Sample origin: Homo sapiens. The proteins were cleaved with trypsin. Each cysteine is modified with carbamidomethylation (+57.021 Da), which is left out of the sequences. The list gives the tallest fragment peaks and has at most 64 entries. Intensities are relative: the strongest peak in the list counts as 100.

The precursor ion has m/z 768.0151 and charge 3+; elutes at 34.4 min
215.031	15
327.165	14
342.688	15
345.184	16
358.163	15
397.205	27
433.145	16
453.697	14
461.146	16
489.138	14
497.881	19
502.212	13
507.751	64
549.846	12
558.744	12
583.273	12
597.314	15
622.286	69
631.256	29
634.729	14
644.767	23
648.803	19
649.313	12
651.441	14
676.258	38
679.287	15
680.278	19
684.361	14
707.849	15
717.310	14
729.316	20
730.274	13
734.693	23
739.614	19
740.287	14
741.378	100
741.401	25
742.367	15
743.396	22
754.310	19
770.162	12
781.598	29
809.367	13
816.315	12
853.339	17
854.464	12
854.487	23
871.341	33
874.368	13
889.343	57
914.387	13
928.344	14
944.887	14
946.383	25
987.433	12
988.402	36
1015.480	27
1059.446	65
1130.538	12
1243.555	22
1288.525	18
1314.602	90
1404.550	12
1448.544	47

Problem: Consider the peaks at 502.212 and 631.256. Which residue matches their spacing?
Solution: A gap of 129.044 fits glutamate (E), residue mass 129.043.

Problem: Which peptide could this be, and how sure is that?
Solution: DKEEEEEVAGGDCIGSTVYSK
Match probability: 99%

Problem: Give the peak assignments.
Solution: 397.205 is y3 | 597.314 is y5 | 684.361 is y6 | 342.688 is y6++ | 741.378 is y7 | 854.464 is y8 | 507.751 is y9++ | 1243.555 is y12 | 622.286 is y12++ | 1314.602 is y13 | 502.212 is b4 | 631.256 is b5 | 889.343 is b7 | 988.402 is b8 | 1059.446 is b9 | 558.744 is b10++ | 1288.525 is b12 | 644.767 is b12++ | 1448.544 is b13 | 853.339 is b16++ | 648.803 is y13-H2O++ | 871.341 is b7-H2O | 944.887 is b18-NH3++ | 345.184 is a3 | 358.163 is internal EEV

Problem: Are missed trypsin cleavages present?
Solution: Uncut after K2; total 1.